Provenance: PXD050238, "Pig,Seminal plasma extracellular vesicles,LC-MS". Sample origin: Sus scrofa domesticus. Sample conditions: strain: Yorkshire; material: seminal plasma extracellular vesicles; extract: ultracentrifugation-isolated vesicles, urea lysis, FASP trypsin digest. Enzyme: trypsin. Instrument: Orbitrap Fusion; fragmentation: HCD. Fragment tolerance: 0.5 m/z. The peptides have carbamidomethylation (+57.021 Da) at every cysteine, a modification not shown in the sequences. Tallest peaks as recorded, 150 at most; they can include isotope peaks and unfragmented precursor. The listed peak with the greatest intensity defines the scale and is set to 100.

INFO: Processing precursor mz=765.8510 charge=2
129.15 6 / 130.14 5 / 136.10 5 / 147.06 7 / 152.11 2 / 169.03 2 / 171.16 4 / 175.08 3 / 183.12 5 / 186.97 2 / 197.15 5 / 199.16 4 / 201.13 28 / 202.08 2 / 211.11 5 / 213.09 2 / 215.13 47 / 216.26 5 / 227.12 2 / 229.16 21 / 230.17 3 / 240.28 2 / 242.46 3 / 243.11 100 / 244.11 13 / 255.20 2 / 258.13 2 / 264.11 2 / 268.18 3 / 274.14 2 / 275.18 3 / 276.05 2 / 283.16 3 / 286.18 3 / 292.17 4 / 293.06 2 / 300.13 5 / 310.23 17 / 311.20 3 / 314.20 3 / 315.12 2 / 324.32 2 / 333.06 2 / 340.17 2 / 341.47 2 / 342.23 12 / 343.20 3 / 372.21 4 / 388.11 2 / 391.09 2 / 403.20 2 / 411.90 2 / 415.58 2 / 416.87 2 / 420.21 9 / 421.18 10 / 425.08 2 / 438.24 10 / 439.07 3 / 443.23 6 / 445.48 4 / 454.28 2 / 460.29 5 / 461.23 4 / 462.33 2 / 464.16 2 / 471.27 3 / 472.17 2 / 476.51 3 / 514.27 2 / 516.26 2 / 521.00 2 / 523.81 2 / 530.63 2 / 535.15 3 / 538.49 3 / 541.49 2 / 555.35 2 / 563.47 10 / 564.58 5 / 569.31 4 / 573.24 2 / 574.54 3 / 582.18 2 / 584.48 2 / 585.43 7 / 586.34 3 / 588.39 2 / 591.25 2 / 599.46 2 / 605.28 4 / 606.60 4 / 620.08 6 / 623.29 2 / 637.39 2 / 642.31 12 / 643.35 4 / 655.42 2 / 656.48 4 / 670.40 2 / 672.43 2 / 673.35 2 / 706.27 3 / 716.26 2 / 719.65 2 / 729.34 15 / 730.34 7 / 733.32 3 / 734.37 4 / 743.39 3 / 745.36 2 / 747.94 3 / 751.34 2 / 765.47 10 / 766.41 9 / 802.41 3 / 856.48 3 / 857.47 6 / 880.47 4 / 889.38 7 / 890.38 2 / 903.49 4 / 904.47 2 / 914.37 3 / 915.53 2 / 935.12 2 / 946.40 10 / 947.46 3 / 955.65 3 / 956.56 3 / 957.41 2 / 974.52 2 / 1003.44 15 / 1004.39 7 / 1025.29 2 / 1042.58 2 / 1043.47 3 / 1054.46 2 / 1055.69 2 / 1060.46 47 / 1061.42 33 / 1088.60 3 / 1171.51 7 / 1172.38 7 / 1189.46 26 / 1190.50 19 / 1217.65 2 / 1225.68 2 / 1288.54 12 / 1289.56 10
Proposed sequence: LEVEGGGCSGFQYK
P(correct): 99%
Precursor error: +3.5 ppm | Matched intensity: 52% | Stretches of unproven order: L1-E2, G6-C8, S9-F11
Fragment matches: y1 = 147.06, y2 = 310.23, y3 = 438.24, y6 = 729.34, y9 = 1003.44, y10 = 1060.46, y11 = 1189.46, y12 = 1288.54, b2 = 243.11, b3 = 342.23, b4 = 471.27, b8 = 802.41, y2-H2O = 292.17, y3-H2O = 420.21, y3-NH3 = 421.18, y10-NH3 = 1043.47, y11-H2O = 1171.51, a2 = 215.13, a3 = 314.20, a4 = 443.23, y5 or b7 = 642.31, y8 or b10 = 946.40, imm. Y = 136.10, y3 isotope = 439.07, y6 isotope = 730.34, y9 isotope = 1004.39, y10 isotope = 1061.42, y11 isotope = 1190.50, y12 isotope = 1289.56